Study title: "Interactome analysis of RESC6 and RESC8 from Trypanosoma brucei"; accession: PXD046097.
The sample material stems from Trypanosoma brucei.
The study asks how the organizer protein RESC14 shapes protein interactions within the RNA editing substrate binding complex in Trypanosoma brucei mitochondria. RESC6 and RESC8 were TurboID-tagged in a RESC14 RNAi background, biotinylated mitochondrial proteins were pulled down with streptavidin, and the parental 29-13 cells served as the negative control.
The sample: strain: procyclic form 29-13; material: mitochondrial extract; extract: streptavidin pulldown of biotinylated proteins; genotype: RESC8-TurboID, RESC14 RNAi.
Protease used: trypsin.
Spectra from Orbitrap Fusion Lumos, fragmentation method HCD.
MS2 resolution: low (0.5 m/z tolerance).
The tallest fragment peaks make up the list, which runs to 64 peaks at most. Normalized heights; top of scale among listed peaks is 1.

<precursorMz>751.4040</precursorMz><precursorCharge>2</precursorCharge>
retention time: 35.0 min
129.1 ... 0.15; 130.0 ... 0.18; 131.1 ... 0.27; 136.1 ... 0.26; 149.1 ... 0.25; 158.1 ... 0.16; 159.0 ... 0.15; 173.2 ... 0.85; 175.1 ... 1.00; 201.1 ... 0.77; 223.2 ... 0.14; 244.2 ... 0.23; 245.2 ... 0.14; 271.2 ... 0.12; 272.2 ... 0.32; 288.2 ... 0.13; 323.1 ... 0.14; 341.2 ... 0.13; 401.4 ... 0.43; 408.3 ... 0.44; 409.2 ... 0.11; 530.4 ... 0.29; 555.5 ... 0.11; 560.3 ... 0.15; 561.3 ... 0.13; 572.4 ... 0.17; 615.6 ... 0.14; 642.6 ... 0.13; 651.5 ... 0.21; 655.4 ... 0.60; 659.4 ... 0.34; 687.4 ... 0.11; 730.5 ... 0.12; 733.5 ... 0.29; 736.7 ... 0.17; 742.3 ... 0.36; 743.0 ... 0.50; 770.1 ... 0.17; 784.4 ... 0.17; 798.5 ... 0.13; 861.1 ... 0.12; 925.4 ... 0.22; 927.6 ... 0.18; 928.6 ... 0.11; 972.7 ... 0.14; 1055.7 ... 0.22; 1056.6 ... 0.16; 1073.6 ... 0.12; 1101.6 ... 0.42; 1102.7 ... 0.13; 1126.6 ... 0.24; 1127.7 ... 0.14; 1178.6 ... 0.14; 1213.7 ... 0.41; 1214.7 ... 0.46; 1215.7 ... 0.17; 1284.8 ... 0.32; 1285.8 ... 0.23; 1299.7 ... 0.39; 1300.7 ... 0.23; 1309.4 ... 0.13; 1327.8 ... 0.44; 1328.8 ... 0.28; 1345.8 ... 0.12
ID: SLASAQEREELLR (very strong, 99%)
PTMs: none
Calculated monoisotopic mass: 1500.7896 Da
Backbone bonds with an ion: 9 of 12
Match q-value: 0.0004
Protein: Uncharacterized protein (30M24.380, Q586P5)
Residues: 159-171
Protein's organism: Trypanosoma brucei
Neutral mass: 1500.793 Da
Fragment assignments: {"175.1": "y1", "288.2": "y2", "401.4": "y3", "530.4": "y4", "659.4": "y5", "408.3": "y6 2+", "572.4": "y9 2+", "651.5": "y11 2+", "201.1": "b2", "272.2": "b3", "687.4": "b7", "972.7": "b9", "1101.6": "b10", "1214.7": "b11", "1327.8": "b12", "158.1": "y1-NH3", "271.2": "y2-NH3", "798.5": "y6-NH3", "927.6": "y7-NH3", "1126.6": "y9-NH3", "1213.7": "y10-NH3", "1284.8": "y11-NH3", "341.2": "b4-H2O", "173.2": "a2", "244.2": "a3", "742.3": "precursor-H2O 2+", "928.6": "y7-NH3 isotope", "1102.7": "b10 isotope", "1127.7": "y9-NH3 isotope", "1215.7": "b11 isotope", "1285.8": "y11-NH3 isotope", "1328.8": "b12 isotope"}